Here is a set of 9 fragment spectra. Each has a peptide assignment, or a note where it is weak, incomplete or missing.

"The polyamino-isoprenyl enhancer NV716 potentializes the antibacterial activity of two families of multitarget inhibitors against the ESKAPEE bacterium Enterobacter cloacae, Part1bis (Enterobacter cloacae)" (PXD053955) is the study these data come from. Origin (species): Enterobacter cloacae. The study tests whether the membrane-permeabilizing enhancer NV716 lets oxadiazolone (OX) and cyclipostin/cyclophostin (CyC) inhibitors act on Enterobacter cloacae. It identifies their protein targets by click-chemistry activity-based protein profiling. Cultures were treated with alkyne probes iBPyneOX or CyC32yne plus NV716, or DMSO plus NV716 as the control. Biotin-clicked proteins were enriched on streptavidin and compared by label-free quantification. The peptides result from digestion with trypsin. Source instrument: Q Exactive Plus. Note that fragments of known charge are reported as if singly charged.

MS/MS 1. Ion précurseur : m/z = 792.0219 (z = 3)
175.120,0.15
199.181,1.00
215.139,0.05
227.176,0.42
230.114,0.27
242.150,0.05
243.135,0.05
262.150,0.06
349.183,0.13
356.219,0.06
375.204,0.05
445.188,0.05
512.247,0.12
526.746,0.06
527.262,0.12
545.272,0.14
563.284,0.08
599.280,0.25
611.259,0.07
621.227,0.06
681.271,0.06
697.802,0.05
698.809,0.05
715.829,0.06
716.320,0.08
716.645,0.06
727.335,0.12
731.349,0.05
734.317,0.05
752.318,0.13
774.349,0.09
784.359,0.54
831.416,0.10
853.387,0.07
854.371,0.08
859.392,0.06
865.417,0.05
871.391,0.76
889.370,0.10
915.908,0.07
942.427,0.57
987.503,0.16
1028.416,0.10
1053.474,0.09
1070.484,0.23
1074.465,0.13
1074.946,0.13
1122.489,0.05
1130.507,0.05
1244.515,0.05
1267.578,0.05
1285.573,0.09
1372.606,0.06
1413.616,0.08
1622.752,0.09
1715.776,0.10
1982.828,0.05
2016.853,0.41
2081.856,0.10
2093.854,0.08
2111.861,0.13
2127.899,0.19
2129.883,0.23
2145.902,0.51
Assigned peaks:
| m/z | ion |
|---|---|
| 175.12 | y1 |
| 262.15 | y2 |
| 349.18 | y3 |
| 512.25 | y4 |
| 599.28 | y5 |
| 727.34 | y6 |
| 784.36 | y7 |
| 871.39 | y8 |
| 942.43 | y9 |
| 1070.48 | y10 |
| 1285.57 | y12 |
| 1372.61 | y13 |
| 1622.75 | y15 |
| 227.18 | b2 |
| 356.22 | b3 |
| 681.27 | b6 |
| 752.32 | b7 |
| 889.37 | b8 |
| 445.19 | b8²⁺ |
| 853.39 | y8-H2O |
| 854.37 | y8-NH3 |
| 1053.47 | y10-NH3 |
| 526.75 | y10-H2O²⁺ |
| 1267.58 | y12-H2O |
| 2129.88 | y20-H2O |
| 1122.49 | y21-NH3²⁺ |
| 199.18 | a2 |
| 215.14 | internal LE-CO |
| 243.14 | internal LE |
Top candidate: LLEGEDAHLSSQQASGQSYSSR with an aluminium ion in place of three protons (+23.958 Da); the site is not settled (confidence 90%)

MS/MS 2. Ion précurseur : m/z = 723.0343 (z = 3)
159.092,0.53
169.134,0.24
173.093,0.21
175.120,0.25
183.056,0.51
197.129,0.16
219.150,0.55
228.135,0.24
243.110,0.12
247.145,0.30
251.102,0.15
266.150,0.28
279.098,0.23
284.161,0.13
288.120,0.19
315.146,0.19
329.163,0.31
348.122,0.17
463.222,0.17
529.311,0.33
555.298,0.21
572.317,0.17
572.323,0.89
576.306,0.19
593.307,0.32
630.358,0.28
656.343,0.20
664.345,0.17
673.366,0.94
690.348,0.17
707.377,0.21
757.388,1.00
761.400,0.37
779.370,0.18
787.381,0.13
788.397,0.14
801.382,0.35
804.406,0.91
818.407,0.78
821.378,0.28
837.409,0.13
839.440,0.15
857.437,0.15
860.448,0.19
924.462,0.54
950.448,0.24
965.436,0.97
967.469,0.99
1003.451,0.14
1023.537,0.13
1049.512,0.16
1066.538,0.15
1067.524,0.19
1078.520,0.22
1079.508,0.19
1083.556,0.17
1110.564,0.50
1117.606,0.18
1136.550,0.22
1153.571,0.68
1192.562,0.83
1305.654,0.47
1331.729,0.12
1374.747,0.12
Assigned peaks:
| m/z | ion |
|---|---|
| 175.12 | y1 |
| 572.32 | y4 |
| 673.37 | y5 |
| 804.41 | y6 |
| 967.47 | y7 |
| 1066.54 | y8 |
| 1153.57 | y9 |
| 247.15 | b2 |
| 463.22 | b4 |
| 576.31 | b5 |
| 690.35 | b6 |
| 818.41 | b7 |
| 656.34 | y5-NH3 |
| 787.38 | y6-NH3 |
| 950.45 | y7-NH3 |
| 1049.51 | y8-NH3 |
| 1136.55 | y9-NH3 |
| 801.38 | b7-NH3 |
| 1083.56 | b10-H2O |
| 219.15 | a2 |
| 266.15 | internal PVS-H2O |
| 284.16 | internal PVS |
Top candidate: FVTDLNQPVSVYMTPK[Carbamyl]ER (confidence 90%)

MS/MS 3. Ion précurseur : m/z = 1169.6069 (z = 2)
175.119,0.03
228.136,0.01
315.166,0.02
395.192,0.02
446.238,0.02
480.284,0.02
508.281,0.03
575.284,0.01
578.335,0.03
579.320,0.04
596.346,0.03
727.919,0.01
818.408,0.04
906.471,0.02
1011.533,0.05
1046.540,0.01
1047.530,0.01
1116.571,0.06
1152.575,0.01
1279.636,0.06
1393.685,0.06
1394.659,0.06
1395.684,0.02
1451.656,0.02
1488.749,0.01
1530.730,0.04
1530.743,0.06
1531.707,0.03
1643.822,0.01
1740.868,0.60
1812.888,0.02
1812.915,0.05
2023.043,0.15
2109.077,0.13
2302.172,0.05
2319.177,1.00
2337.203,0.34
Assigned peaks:
| m/z | ion |
|---|---|
| 175.12 | y1 |
| 446.24 | y4 |
| 575.28 | y5 |
| 818.41 | y8 |
| 1116.57 | y11 |
| 1279.64 | y12 |
| 1393.69 | y13 |
| 1530.73 | y14 |
| 1643.82 | y15 |
| 1740.87 | y16 |
| 906.47 | y17²⁺ |
| 1011.53 | y19²⁺ |
| 2109.08 | y20 |
| 228.14 | b2 |
| 315.17 | b3 |
| 596.35 | b6 |
| 1046.54 | y20-NH3²⁺ |
| 395.19 | b4-NH3 |
| 508.28 | b5-NH3 |
| 578.34 | b6-H2O |
| 579.32 | b6-NH3 |
Top candidate: QVSPLAPLHNYANLSGVEAAER at M+2 (confidence 99%)

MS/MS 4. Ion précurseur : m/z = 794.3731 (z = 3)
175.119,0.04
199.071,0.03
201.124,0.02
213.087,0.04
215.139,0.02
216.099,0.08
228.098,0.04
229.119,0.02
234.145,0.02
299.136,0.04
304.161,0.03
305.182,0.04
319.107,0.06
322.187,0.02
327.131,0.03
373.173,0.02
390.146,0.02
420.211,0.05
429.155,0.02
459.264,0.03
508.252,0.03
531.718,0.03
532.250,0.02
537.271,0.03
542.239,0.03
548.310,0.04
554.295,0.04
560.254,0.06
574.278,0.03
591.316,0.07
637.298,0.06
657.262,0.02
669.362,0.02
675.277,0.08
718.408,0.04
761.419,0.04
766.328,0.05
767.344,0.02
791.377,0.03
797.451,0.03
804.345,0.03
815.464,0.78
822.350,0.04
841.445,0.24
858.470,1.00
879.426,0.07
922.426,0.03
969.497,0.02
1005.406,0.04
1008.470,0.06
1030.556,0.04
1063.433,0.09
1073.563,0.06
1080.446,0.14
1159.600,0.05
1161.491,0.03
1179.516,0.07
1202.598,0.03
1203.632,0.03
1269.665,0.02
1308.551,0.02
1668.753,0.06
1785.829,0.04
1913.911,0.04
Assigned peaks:
| m/z | ion |
|---|---|
| 234.15 | y2 |
| 305.18 | y3 |
| 420.21 | y4 |
| 591.32 | y5 |
| 761.42 | y7 |
| 858.47 | y8 |
| 1073.56 | y10 |
| 1202.60 | y11 |
| 319.11 | b3 |
| 390.15 | b4 |
| 560.25 | b6 |
| 675.28 | b7 |
| 822.35 | b8 |
| 1080.45 | b11 |
| 1179.52 | b12 |
| 1308.55 | b13 |
| 574.28 | y5-NH3 |
| 841.45 | y8-NH3 |
| 969.50 | y9-NH3 |
| 429.16 | b5-H2O |
| 542.24 | b6-H2O |
| 657.26 | b7-H2O |
| 804.35 | b8-H2O |
| 1005.41 | b10-H2O |
| 1063.43 | b11-NH3 |
| 1161.49 | b12-H2O |
| 201.12 | internal LD-CO |
| 216.10 | internal SQ |
| 229.12 | internal LD |
| 373.17 | internal SGVE |
| 554.30 | internal PGIK[Carbamyl]D |
Top candidate: TGC[Carbamidomethyl]AGLDFNSGVESQPGIK[Carbamyl]DASK (confidence 90%)

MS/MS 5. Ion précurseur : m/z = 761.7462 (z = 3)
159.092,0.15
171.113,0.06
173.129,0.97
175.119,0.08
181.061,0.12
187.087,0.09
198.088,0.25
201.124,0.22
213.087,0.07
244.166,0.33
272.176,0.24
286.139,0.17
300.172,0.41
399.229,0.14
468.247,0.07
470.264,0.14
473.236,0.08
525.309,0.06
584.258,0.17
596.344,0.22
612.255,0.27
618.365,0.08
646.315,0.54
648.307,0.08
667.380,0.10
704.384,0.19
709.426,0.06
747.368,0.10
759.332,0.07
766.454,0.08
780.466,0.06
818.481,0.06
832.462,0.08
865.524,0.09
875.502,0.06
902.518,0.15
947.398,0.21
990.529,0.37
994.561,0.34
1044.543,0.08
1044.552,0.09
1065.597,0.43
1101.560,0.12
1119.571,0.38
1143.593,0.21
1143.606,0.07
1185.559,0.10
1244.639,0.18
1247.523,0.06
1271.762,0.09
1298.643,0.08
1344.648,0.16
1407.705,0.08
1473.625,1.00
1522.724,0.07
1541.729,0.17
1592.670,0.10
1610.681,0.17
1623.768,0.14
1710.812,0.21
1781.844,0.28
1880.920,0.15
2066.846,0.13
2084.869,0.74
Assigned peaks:
| m/z | ion |
|---|---|
| 244.17 | y2 |
| 618.37 | y5 |
| 818.48 | y7 |
| 875.50 | y8 |
| 990.53 | y9 |
| 1119.57 | y10 |
| 286.14 | b3 |
| 399.23 | b4 |
| 470.26 | b5 |
| 766.45 | b8 |
| 865.52 | b9 |
| 994.56 | b10 |
| 1065.60 | b11 |
| 1101.56 | y10-H2O |
| 468.25 | internal PAVEA |
Top candidate: ADVLAKPAVEAVEN[Deamidated]GSIQFVPK (confidence 98%)

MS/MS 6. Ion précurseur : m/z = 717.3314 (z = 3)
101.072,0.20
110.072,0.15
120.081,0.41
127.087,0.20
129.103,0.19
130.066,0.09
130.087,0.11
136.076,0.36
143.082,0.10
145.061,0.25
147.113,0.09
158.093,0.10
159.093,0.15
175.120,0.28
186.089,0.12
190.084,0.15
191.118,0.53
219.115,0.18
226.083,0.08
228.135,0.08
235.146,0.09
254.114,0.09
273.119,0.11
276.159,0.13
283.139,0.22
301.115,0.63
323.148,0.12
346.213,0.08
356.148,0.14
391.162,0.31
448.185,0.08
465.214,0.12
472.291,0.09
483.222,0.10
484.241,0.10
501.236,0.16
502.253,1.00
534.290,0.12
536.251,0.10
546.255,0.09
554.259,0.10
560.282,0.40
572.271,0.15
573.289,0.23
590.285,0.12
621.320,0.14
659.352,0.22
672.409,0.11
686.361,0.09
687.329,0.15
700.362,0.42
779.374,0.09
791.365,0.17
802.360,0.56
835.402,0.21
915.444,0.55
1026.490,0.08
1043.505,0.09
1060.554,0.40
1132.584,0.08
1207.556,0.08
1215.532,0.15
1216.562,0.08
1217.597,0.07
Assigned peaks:
| m/z | ion |
|---|---|
| 147.11 | y1 |
| 687.33 | b6 |
| 802.36 | b7 |
| 129.10 | y1-H2O |
| 130.09 | y1-NH3 |
| 573.29 | y5-H2O |
| 572.27 | y10-NH3²⁺ |
| 254.11 | b2-H2O |
| 120.08 | immonium F |
Top candidate: [Carbamyl]-DLTGKEDTSSTFSFEIDSK (confidence 30%); alternatively DLTGK[Carbamyl]EDTSSTFSFEIDSK (confidence 5%)

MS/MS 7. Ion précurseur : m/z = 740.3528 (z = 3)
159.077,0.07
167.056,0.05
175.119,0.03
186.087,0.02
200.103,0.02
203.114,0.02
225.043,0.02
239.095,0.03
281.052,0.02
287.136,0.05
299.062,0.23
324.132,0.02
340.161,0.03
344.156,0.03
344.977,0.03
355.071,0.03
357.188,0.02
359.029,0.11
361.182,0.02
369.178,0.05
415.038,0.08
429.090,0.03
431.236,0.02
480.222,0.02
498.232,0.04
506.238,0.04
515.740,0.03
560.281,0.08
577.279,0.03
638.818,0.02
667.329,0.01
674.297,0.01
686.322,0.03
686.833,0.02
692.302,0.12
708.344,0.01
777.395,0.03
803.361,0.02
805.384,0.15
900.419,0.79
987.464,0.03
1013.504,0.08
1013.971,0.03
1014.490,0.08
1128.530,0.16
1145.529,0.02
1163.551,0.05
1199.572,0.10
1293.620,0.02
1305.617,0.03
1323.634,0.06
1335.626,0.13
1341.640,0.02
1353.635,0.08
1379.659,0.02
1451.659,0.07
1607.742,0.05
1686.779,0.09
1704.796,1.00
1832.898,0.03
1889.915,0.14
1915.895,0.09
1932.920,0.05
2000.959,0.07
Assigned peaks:
| m/z | ion |
|---|---|
| 175.12 | y1 |
| 431.24 | y3 |
| 560.28 | y4 |
| 803.36 | y6 |
| 900.42 | y7 |
| 1013.50 | y8 |
| 1128.53 | y9 |
| 1199.57 | y10 |
| 1451.66 | y12 |
| 1607.74 | y14 |
| 1704.80 | y15 |
| 1932.92 | y17 |
| 159.08 | b2 |
| 287.14 | b3 |
| 344.16 | b4 |
| 1686.78 | y15-H2O |
| 1915.90 | y17-NH3 |
| 498.23 | b5-NH3 |
| 1013.97 | b19-H2O²⁺ |
| 186.09 | internal QG |
| 200.10 | internal AQ |
| 324.13 | internal DHA |
| 357.19 | internal QGK[Carbamyl] |
| 369.18 | internal PGVD |
| 506.24 | internal PGVDH |
Top candidate: SAQGK[Carbamyl]PGVDHADIPQDEQQR (confidence 90%)

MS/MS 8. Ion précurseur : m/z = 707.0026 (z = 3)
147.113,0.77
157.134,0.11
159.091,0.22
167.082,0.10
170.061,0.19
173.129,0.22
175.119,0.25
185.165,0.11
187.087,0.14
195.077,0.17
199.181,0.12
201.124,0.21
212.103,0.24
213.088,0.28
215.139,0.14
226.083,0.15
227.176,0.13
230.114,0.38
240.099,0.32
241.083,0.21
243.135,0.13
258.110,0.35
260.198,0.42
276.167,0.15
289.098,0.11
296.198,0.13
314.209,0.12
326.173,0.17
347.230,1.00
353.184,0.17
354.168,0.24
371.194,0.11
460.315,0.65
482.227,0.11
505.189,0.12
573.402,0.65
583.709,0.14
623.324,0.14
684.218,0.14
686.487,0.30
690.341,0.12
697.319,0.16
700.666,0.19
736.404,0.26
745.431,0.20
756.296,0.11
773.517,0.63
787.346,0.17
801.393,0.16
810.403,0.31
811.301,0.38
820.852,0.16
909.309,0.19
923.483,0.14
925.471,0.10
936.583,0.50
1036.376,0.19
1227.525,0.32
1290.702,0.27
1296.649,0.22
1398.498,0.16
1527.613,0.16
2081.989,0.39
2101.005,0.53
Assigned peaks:
| m/z | ion |
|---|---|
| 147.11 | y1 |
| 260.20 | y2 |
| 347.23 | y3 |
| 460.32 | y4 |
| 573.40 | y5 |
| 686.49 | y6 |
| 773.52 | y7 |
| 936.58 | y8 |
| 258.11 | b2 |
| 371.19 | b3 |
| 1290.70 | y11-NH3 |
| 240.10 | b2-H2O |
| 241.08 | b2-NH3 |
| 353.18 | b3-H2O |
| 354.17 | b3-NH3 |
| 909.31 | b7-NH3 |
| 1036.38 | b8-H2O |
| 230.11 | a2 |
| 173.13 | internal SL-CO |
| 199.18 | internal LL-CO |
| 201.12 | internal SL |
| 215.14 | internal EI-CO |
| 227.18 | internal LL |
| 243.14 | internal EI |
| 289.10 | internal C[Carbamidomethyl]Q |
| 296.20 | internal SLL-H2O |
| 314.21 | internal SLL |
Top candidate: QEIEC[Carbamidomethyl]QNQEYSLLLSIK plus an aluminium ion in place of three protons (+23.958 Da), site not determined (confidence 90%)

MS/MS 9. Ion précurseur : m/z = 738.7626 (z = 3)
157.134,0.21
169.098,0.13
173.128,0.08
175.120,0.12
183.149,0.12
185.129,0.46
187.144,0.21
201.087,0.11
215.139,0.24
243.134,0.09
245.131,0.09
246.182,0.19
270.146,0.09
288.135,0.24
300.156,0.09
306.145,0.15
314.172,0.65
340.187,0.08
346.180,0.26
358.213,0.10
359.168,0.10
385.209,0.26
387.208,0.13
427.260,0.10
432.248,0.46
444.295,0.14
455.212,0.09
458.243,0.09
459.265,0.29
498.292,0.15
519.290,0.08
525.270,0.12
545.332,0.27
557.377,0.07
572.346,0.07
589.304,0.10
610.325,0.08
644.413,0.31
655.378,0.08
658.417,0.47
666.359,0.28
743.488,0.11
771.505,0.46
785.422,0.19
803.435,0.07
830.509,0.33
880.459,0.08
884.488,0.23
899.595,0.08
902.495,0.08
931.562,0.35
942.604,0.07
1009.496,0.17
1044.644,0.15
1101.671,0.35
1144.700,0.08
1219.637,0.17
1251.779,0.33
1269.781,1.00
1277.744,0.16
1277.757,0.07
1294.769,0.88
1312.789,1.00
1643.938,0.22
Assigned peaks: nothing assigned
Top candidate: none found